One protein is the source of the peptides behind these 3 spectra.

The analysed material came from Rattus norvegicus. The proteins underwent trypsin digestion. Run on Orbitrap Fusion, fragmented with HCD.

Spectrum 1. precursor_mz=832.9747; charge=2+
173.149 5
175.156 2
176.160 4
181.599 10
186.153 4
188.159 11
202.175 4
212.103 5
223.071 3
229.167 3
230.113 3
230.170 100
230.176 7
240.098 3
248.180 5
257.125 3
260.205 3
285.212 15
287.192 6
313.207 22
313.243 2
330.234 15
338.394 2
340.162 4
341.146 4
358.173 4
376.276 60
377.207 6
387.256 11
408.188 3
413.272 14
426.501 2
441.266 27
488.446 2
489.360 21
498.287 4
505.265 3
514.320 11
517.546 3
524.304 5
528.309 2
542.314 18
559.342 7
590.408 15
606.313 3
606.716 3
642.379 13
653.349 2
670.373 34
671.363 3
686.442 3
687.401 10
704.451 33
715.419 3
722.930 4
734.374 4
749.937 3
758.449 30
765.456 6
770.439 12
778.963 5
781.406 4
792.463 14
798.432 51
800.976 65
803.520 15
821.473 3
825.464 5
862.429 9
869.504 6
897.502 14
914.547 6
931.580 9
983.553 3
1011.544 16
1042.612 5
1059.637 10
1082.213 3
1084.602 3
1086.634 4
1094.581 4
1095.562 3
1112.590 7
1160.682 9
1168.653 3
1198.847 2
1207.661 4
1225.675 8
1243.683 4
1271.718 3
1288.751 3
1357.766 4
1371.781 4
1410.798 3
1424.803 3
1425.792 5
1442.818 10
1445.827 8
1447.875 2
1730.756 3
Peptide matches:
1. [TMT6plex]-M[Oxidation]QTQQVNTLK[TMT6plex] | confident, 99%
Fragment matches:
intact tag	230.170
internal QTQ-H2O	340.162
internal QTQ	358.173
y1	376.276
b1	377.207
b2-CH4SO	441.266
y2	489.360
b2	505.265
b3-CH4SO	542.314
y3	590.408
b3	606.313
b4-CH4SO	670.373
y4-H2O	686.442
y4	704.451
b4	734.374
b5-CH4SO	798.432
parent-CH4SO++	800.976
y5	803.520
b5	862.429
b6-CH4SO	897.502
y6-NH3	914.547
y6	931.580
b7-CH4SO	1011.544
y7-NH3	1042.612
y7	1059.637
b8-CH4SO	1112.590
y8	1160.682
b9-CH4SO	1225.675
y9-NH3	1271.718
y9	1288.751

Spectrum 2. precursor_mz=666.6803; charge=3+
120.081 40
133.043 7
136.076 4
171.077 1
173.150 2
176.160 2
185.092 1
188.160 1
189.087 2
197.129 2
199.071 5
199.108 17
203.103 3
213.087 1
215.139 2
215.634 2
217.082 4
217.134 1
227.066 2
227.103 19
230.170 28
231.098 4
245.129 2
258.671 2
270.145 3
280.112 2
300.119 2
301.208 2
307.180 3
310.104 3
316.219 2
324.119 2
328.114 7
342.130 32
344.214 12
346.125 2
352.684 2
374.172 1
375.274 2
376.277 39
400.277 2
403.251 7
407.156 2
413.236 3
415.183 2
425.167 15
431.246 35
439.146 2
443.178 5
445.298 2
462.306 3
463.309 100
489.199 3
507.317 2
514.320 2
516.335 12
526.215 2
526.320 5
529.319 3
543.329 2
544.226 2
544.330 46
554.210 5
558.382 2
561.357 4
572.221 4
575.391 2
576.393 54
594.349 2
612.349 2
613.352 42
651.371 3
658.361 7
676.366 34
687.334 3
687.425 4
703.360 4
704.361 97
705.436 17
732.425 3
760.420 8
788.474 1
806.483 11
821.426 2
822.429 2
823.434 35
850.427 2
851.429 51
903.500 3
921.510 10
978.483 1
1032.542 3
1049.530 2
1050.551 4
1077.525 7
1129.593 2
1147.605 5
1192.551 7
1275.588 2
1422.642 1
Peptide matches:
1. [TMT6plex]-NSLC[Carbamidomethyl]FPEDTEISK[TMT6plex] | confident, 99%
Fragment matches:
F immonium	120.081
C(cam) immonium	133.043
internal DT-CO	189.087
internal DT-H2O	199.071
internal PE-CO	199.108
internal TE-CO	203.103
internal TE-H2O	213.087
internal DT	217.082
internal FP-CO	217.134
internal PE	227.103
intact tag	230.170
internal TE	231.098
internal FP	245.129
a1	316.219
internal PED-H2O	324.119
internal EDT-H2O	328.114
internal PED	342.130
b1	344.214
internal EDT	346.125
internal FPE	374.172
y1	376.277
a2	403.251
b2-H2O	413.236
b2	431.246
internal PEDT	443.178
y2-H2O	445.298
y2	463.309
internal FPED	489.199
a3	516.335
b3-H2O	526.320
b3	544.330
y3-H2O	558.382
internal PEDTE	572.221
y3	576.393
a4	676.366
b4-NH3	687.334
y4-H2O	687.425
b4	704.361
y4	705.436
y5-H2O	788.474
y5	806.483
a5	823.434
b5	851.429
y6-H2O	903.500
y6	921.510
y7-H2O	1032.542
a7	1049.530
y7	1050.551
b7	1077.525
y8-H2O	1129.593
y8	1147.605
b8	1192.551
b9-H2O	1275.588
b10	1422.642

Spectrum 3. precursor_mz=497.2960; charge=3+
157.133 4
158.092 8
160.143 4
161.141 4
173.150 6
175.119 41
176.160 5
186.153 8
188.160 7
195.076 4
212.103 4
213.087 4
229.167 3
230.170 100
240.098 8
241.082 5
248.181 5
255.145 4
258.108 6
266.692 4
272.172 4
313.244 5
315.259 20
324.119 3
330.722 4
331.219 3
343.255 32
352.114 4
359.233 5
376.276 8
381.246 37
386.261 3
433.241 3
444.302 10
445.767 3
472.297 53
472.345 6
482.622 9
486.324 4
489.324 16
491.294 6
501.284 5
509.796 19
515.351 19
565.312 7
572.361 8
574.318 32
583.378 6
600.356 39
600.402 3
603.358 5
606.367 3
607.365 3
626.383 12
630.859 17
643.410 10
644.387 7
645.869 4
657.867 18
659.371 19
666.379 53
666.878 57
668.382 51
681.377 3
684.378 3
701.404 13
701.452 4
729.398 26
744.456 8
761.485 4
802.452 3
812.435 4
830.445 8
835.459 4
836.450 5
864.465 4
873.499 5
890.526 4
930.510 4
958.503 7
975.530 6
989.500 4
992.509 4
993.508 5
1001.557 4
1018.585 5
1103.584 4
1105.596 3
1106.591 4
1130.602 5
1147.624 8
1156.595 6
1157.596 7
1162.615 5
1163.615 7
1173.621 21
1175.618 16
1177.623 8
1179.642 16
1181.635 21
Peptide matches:
1. [TMT6plex]-IEQETQK[TMT6plex]R | confident, 99%
Fragment matches:
y1-NH3	158.092
y1	175.119
intact tag	230.170
y2++	266.692
a1	315.259
y3++	330.722
b1	343.255
y4++	381.246
a2	444.302
y5++	445.767
b2	472.297
parent-H2O+++	491.294
y6-NH3++	501.284
y6++	509.796
y2-NH3	515.351
y7-H2O++	565.312
a3	572.361
y7++	574.318
b3	600.356
y3-NH3	643.410
a4	701.404
b4	729.398
y4-NH3	744.456
y4	761.485
a5	802.452
b5-H2O	812.435
b5	830.445
y5-NH3	873.499
y5	890.526
a6	930.510
b6	958.503
y6-NH3	1001.557
y6	1018.585
y7-NH3	1130.602
y7	1147.624

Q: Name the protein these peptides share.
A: Rho-associated protein kinase 2 (Rock2, Q62868).

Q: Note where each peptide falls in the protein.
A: NSLCFPEDTEISK (311-323), IEQETQKR (796-803), MQTQQVNTLK (812-821).

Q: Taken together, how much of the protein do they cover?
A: 31 of 1388 residues (2%).